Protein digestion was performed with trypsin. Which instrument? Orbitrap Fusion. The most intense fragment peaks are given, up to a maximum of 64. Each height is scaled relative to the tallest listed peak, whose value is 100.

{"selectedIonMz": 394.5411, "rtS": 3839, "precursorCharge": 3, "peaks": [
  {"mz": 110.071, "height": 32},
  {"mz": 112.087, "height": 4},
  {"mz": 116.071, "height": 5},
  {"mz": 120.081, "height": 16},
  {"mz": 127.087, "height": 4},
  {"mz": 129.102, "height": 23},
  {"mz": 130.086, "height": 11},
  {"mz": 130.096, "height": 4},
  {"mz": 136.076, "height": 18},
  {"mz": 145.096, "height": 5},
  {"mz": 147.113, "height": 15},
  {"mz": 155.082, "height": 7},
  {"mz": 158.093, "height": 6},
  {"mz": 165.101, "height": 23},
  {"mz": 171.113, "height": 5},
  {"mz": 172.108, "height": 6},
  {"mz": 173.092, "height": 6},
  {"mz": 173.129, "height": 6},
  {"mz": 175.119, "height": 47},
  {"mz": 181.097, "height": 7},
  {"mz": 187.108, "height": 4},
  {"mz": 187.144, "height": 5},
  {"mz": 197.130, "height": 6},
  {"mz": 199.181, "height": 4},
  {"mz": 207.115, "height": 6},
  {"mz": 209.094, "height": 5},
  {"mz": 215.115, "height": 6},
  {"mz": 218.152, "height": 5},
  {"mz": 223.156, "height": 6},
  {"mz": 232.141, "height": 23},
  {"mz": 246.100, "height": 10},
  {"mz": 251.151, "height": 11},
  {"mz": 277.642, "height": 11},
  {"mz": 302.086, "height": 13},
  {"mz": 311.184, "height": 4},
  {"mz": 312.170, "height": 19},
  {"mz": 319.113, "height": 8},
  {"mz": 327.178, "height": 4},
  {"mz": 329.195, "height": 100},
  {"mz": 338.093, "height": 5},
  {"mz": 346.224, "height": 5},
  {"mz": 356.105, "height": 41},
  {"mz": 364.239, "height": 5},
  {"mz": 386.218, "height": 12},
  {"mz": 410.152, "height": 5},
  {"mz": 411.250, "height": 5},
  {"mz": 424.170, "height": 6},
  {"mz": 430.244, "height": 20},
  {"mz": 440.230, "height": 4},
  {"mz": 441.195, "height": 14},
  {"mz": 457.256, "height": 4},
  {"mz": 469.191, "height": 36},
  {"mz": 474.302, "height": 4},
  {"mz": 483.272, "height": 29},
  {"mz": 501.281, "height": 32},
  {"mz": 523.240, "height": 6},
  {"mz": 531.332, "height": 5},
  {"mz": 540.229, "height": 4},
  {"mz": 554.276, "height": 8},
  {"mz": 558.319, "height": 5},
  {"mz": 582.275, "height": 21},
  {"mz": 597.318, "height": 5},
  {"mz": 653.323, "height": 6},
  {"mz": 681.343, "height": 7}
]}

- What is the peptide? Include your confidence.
  GC[Carboxymethyl]HLLVATPGR
Probability correct: 99%
Lower-ranked matches: none close

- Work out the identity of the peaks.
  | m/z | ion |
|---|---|
| 175.119 | y1 |
| 232.141 | y2 |
| 329.195 | y3 |
| 165.101 | y3^2+ |
| 430.244 | y4 |
| 501.281 | y5 |
| 356.105 | b3 |
| 469.191 | b4 |
| 582.275 | b5 |
| 681.343 | b6 |
| 158.093 | y1-NH3 |
| 215.115 | y2-NH3 |
| 311.184 | y3-H2O |
| 312.170 | y3-NH3 |
| 207.115 | y4-NH3^2+ |
| 483.272 | y5-H2O |
| 338.093 | b3-H2O |
| 441.195 | a4 |
| 554.276 | a5 |
| 127.087 | int(PG-CO) |
| 145.096 | int(AT-CO) |
| 155.082 | int(PG) |
| 171.113 | int(VA) |
| 173.092 | int(AT) |
| 223.156 | int(HL-CO) |
| 251.151 | int(HL) |
| 364.239 | int(HLL) |
| 110.071 | imm(H) |
| 112.087 | imm(R-NH3) |

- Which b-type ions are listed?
  b3, b4, b5 and b6.

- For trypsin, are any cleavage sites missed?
  No missed cleavages.